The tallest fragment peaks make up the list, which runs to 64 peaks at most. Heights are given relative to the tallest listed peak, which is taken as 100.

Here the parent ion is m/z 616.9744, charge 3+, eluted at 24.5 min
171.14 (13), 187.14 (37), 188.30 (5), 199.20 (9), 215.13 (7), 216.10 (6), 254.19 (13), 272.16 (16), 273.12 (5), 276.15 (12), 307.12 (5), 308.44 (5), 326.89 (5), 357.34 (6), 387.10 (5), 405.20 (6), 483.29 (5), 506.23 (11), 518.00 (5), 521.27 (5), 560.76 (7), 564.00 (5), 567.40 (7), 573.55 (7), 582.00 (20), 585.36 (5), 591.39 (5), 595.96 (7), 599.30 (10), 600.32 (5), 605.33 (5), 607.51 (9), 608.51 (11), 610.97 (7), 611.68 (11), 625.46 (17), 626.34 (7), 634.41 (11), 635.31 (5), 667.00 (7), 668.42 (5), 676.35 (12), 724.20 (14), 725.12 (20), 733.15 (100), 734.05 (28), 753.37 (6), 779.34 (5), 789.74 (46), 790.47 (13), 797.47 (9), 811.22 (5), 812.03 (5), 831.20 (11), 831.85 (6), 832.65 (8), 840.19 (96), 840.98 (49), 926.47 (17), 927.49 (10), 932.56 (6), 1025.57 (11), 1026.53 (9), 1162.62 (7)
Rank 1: GITINTSHVEYQTETR
Estimated confidence: 99%
Modified residues: none | Elemental formula: C78H125N23O29 | Calculated mass: 1847.9014 Da | Bonds covered: 12 of 15 | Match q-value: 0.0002 | Protein: Elongation factor Tu (tuf, B8I5N8) | Protein positions: 60-75 | Precursor neutral mass: 1847.901 Da
What each peak is: 171.14 (b2) | 254.19 (b3-18) | 272.16 (b3) | 276.15 (y2) | 405.20 (y3) | 506.23 (y4) | 582.00 (y9^2+) | 599.30 (b11-18^2+) | 608.51 (b11^2+) | 625.46 (y10^2+) | 634.41 (y5) | 635.31 (y5 isotope) | 733.15 (y12^2+) | 779.34 (y6-18) | 789.74 (y13^2+) | 797.47 (y6) | 840.19 (y14^2+) | 926.47 (y7) | 927.49 (y7 isotope) | 1025.57 (y8) | 1026.53 (y8 isotope) | 1162.62 (y9)

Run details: Cleaved with trypsin. For these measurements the instrument was LTQ Orbitrap Elite and fragmentation was done by HCD. MS2 resolution: low (0.5 m/z tolerance).